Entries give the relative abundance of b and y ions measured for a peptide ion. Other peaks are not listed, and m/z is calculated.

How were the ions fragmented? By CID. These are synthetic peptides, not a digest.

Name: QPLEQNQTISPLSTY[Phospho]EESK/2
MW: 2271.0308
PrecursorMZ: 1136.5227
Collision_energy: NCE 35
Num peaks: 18
468.245 1 b4+
596.304 1 b5+
710.347 1 b6+
735.260 5 y5+
781.853 2 y13++
836.307 8 y6+
902.904 2 y15++
923.339 24 y7+
939.453 5 b8+
967.425 3 y16++
1036.423 9 y8+
1052.537 8 b9+
1072.493 13 y18++
1220.508 100 y10+
1333.592 11 y11+
1349.706 2 b12+
1434.640 16 y12+
1676.741 4 y14+

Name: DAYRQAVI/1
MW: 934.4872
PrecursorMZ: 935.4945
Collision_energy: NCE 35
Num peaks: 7
506.236 11 b4+
586.367 2 y5+
634.294 3 b5+
705.331 6 b6+
749.430 3 y6+
804.400 19 b7+
820.468 100 y7+

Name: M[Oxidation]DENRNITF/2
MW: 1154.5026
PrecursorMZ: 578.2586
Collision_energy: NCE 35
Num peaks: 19
166.086 3 y1+
263.070 2 b2+
267.134 26 y2+
325.685 2 y5++
388.653 2 b6++
392.112 3 b3+
445.195 13 b7++
447.227 2 y7++
494.261 3 y4+
495.719 100 b8++
504.741 5 y8++
506.155 2 b4+
650.362 2 y5+
662.256 1 b5+
764.405 3 y6+
776.299 3 b6+
889.383 45 b7+
893.448 2 y7+
990.431 7 b8+

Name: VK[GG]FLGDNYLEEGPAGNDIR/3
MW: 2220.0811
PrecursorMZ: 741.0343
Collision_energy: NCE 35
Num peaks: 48
245.145 1 b3++
259.140 3 y4++
287.651 1 y5++
288.203 69 y2+
323.169 2 y6++
330.197 2 b5++
342.214 4 b2+
371.696 37 y7++
400.206 17 y8++
403.230 17 y3+
444.732 2 b7++
464.728 18 y9++
489.282 6 b3+
517.273 8 y4+
526.264 13 b8++
529.249 11 y10++
574.294 59 y5+
582.806 15 b9++
585.791 11 y11++
602.366 18 b4+
645.331 16 y6+
647.327 33 b10++
659.388 17 b5+
667.323 12 y12++
711.849 100 b11++
724.344 18 y13++
774.414 9 b6+
781.858 7 y14++
788.886 8 b13++
799.406 68 y8+
810.368 8 y15++
824.404 37 b14++
852.915 23 b15++
866.910 12 y16++
888.457 11 b7+
909.936 12 b16++
928.448 32 y9+
940.445 8 y17++
967.450 23 b17++
1023.992 16 b18++
1051.521 17 b8+
1057.491 21 y10+
1061.514 37 y18++
1164.605 20 b9+
1170.575 3 y11+
1293.647 8 b10+
1422.690 7 b11+
1479.711 12 b12+

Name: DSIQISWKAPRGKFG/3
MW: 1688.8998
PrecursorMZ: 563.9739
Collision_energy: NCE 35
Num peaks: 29
203.066 3 b2+
223.108 4 y2+
316.150 4 b3+
331.193 3 y6++
351.203 1 y3+
366.711 15 y7++
408.224 2 y4+
430.759 9 y8++
444.209 7 b4+
479.753 2 b8++
515.272 10 b9++
523.798 21 y9++
557.293 2 b5+
567.314 6 y10++
623.856 100 y11++
641.849 5 b11++
644.325 3 b6+
661.378 17 y6+
670.359 6 b12++
687.886 58 y12++
732.415 20 y7+
734.407 24 b13++
744.428 50 y13++
787.944 3 y14++
807.941 3 b14++
860.510 6 y8+
1029.536 2 b9+
1046.589 1 y9+
1133.621 1 y10+

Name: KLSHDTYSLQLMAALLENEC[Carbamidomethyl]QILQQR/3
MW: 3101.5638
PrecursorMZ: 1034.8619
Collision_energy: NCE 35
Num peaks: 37
303.178 5 y2+
431.236 24 y3+
544.320 25 y4+
643.841 1 b11++
657.404 11 y5+
709.361 3 b12++
744.879 4 b13++
772.398 1 y12++
780.398 17 b14++
785.463 8 y6+
836.940 25 b15++
845.415 2 b7+
893.482 31 b16++
908.956 1 y15++
932.447 2 b8+
945.493 17 y7+
958.003 25 b17++
1015.025 12 b18++
1045.531 2 b9+
1074.536 7 y8+
1079.546 25 b19++
1159.561 12 b20++
1173.590 2 b10+
1188.579 15 y9+
1223.591 17 b21++
1280.133 67 b22++
1286.674 2 b11+
1317.622 14 y10+
1319.154 4 y22++
1336.675 100 b23++
1400.704 57 b24++
1430.706 7 y11+
1464.733 23 b25++
1488.752 1 b13+
1559.789 2 b14+
1614.827 1 y13+
1672.873 2 b15+

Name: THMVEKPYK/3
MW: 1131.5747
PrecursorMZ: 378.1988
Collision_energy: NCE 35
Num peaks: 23
120.061 3 b2++
147.113 10 y1+
185.581 4 b3++
204.118 21 y3++
235.115 4 b4++
239.114 40 b2+
268.166 13 y4++
299.636 51 b5++
310.176 7 y2+
332.687 18 y5++
363.684 65 b6++
370.154 87 b3+
382.221 4 y6++
407.229 88 y3+
412.210 6 b7++
447.741 100 y7++
469.223 19 b4+
493.742 44 b8++
516.271 63 y8++
535.324 9 y4+
598.265 34 b5+
664.366 7 y5+
726.360 3 b6+

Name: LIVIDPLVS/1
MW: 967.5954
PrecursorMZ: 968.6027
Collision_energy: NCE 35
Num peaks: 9
415.255 9 y4+
439.328 1 b4+
530.282 3 y5+
554.355 4 b5+
643.366 4 y6+
651.408 7 b6+
742.435 2 y7+
764.492 12 b7+
863.560 100 b8+

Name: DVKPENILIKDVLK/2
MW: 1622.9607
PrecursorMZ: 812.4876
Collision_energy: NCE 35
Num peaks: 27
260.197 2 y2+
343.198 2 b3+
359.265 6 y3+
474.292 8 y4+
569.293 6 b5+
575.845 3 b10++
602.387 9 y5+
633.359 4 b11++
641.392 37 y11++
682.893 8 b12++
683.336 5 b6+
705.440 56 y12++
715.471 6 y6+
739.435 9 b13++
754.974 80 y13++
796.420 11 b7+
828.555 9 y7+
909.504 4 b8+
941.639 3 y8+
1022.588 13 b9+
1055.682 7 y9+
1150.683 5 b10+
1184.725 3 y10+
1265.710 8 b11+
1281.778 100 y11+
1364.778 6 b12+
1477.862 3 b13+

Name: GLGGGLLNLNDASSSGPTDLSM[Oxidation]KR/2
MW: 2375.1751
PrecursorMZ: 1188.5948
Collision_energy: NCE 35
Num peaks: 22
568.345 7 b7+
650.365 60 y5+
765.392 13 y6+
795.472 7 b9+
904.926 13 y17++
961.468 13 y18++
963.493 27 y8+
1018.010 7 y19++
1020.514 33 y9+
1024.542 60 b11+
1046.521 7 y20++
1075.031 13 y21++
1095.579 13 b12+
1103.542 53 y22++
1107.546 27 y10+
1281.610 27 y12+
1352.647 100 y13+
1467.674 20 y14+
1581.717 33 y15+
1694.801 13 y16+
1726.824 40 b19+
1808.844 20 y17+

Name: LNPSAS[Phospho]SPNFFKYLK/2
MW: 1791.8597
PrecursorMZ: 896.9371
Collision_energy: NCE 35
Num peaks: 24
325.187 1 b3+
412.219 1 b4+
423.260 5 y3+
483.256 1 b5+
551.355 3 y4+
685.811 2 b12++
691.331 2 y11++
698.424 4 y5+
734.847 100 y12++
767.342 1 b13++
783.374 70 y13++
823.884 3 b14++
834.339 2 b8+
840.395 3 y14++
845.492 4 y6+
959.535 1 y7+
1056.588 9 y8+
1143.620 10 y9+
1310.618 4 y10+
1370.614 3 b12+
1381.655 2 y11+
1468.687 2 y12+
1565.740 1 y13+
1646.761 2 b14+

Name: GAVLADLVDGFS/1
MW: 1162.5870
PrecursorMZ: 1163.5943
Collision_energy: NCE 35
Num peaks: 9
527.282 1 b6+
637.319 1 y6+
640.366 6 b7+
739.435 14 b8+
752.346 1 y7+
854.462 8 b9+
911.483 11 b10+
936.467 2 y9+
1058.552 100 b11+